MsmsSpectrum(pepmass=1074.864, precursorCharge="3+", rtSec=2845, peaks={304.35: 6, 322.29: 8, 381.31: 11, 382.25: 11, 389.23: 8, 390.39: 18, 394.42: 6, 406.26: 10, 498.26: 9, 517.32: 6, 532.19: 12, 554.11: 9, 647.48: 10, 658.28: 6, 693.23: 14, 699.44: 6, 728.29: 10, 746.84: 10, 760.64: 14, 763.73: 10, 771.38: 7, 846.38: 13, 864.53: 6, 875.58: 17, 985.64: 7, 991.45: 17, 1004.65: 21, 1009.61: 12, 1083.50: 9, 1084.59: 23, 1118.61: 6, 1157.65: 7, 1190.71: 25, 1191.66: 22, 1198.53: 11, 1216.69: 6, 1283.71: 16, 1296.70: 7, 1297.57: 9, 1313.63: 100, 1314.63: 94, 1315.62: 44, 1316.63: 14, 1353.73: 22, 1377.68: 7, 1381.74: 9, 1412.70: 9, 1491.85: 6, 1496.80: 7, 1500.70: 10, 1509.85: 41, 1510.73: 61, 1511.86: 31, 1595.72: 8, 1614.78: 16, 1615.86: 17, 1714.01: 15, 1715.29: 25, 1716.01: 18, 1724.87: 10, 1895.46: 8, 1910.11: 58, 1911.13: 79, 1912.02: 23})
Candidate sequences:
- [iTRAQ8plex]-LLSQEEGEYFNVPVPPEGSEGNEELR (fairly confident)
Modifications: an iTRAQ 8-plex tag on the N-terminus
Formula: C134[13C]7H216N35[15N]O50
Explained intensity: 53%
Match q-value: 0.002
Precursor neutral mass: 3221.570 Da
Fragment assignments: 1313.63 is y(12)+; 1314.63 is y(12)+ isotope; 1911.13 is b(14)+ isotope; 1910.11 is b(14)+; 1509.85 is y(14)+; 1190.71 is b(8)+; 1191.66 is b(8)+ isotope; 1353.73 is b(9)+; 1004.65 is b(6)+; 390.39 is a(1)+; 875.58 is b(5)+; 1615.86 is b(11)+ isotope; 1614.78 is b(11)+; 1714.01 is b(12)+; 846.38 is y(7)+; 1198.53 is y(11)-H2O+; 1500.70 is b(10)+; 1412.70 is y(13)+; 1296.70 is y(12)-NH3+; 1216.69 is y(11)+; 699.44 is y(6)-H2O+; 1491.85 is y(14)-H2O+

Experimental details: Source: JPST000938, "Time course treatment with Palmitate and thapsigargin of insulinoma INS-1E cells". Sample origin: Rattus rattus. Experimental condition: material: INS-1E insulinoma cells; strain: INS-1E. Cleavage enzyme: trypsin. How were the spectra acquired? On LTQ Orbitrap Velos, using CID. Low-resolution MS/MS; allow 0.5 m/z on fragment masses.